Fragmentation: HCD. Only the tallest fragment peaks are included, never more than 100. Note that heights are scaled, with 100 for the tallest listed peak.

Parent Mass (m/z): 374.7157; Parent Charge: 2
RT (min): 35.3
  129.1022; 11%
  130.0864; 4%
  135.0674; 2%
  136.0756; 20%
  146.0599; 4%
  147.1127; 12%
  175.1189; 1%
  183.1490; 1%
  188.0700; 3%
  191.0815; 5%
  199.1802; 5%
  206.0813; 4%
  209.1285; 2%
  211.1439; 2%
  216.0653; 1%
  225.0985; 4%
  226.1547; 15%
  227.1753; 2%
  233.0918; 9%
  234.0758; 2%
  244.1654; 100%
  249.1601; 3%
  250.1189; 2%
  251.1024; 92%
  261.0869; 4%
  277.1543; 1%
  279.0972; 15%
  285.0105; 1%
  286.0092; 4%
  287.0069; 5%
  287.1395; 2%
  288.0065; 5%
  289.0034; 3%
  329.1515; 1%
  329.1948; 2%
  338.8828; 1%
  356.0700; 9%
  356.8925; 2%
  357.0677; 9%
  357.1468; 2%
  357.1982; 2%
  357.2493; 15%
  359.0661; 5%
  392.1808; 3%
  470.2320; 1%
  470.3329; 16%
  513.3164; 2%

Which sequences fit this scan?
N[+0.9840]YLIPK
P(correct): 0.90
Alternative assignments: none

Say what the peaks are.
- 129.1022: y1-H2O+
- 130.0864: y1-NH3+
- 136.0756: imm. Y
- 147.1127: y1+
- 183.1490: internal-IP-CO
- 199.1802: internal-LI-CO
- 211.1439: internal-IP
- 226.1547: y2-H2O+
- 227.1753: internal-LI
- 244.1654: y2+
- 249.1601: internal-YL-CO
- 251.1024: a2+
- 261.0869: b2-H2O+
- 277.1543: internal-YL
- 279.0972: b2+
- 357.2493: y3+
- 392.1808: b3+
- 470.3329: y4+

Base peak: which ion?
At m/z 244.1654 the ion is y2+, which denotes the last 2 residues (PK), charge 1+.

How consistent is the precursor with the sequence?
Calculated m/z: 374.7156; error: +0.2 ppm.

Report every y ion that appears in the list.
y1, y2, y3 and y4.

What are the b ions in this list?
b2 and b3.